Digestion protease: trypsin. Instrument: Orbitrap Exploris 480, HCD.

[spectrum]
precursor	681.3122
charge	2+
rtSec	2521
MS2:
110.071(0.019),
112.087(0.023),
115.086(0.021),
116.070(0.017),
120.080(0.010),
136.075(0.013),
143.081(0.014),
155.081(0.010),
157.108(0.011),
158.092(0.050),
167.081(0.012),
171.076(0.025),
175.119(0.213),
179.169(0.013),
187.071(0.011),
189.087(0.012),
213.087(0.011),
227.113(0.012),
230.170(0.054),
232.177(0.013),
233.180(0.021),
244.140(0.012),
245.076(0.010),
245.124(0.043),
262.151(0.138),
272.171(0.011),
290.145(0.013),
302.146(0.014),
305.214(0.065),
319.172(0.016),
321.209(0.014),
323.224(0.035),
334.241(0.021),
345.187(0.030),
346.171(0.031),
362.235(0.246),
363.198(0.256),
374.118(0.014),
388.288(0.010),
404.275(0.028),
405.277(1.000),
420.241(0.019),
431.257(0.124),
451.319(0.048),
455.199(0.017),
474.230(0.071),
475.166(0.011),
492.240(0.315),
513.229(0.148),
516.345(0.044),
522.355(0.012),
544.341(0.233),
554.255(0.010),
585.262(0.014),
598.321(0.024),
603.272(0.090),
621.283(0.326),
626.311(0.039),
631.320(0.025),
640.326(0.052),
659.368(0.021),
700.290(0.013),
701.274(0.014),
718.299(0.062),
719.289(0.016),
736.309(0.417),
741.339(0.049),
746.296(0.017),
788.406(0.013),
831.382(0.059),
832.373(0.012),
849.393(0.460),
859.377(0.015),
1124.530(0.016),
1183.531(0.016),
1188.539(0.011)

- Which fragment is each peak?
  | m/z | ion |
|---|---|
| 849.393 | y7 |
| 736.309 | y6 |
| 621.283 | y5 |
| 492.240 | y4 |
| 363.198 | y3 |
| 362.235 | b1 |
| 175.119 | y1 |
| 513.229 | b2 |
| 262.151 | y2 |
| 603.272 | y5-H2O |
| 474.230 | y4-H2O |
| 305.214 | tag ion |
| 718.299 | y6-H2O |
| 831.382 | y7-H2O |
| 158.092 | y1-NH3 |
| 741.339 | b4 |
| 245.124 | y2-NH3 |
| 626.311 | b3 |
| 346.171 | y3-NH3 |
| 345.187 | y3-H2O |
| 171.076 | internal TS-H2O |
| 598.321 | a3 |
| 112.087 | imm. R-NH3 |
| 334.241 | a1 |
| 719.289 | y6-NH3 |
| 374.118 | internal DEE |
| 832.373 | y7-NH3 |
| 244.140 | y2-H2O |
| 189.087 | internal TS |
| 157.108 | y1-H2O |
| 475.166 | internal DEET |
| 245.076 | internal DE |

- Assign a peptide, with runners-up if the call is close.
  [TMTpro]-GC[Trioxidation]LDEETSR, 90%

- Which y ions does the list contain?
  y1, y2, y3, y4, y5, y6 and y7.

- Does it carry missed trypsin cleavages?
  It has none.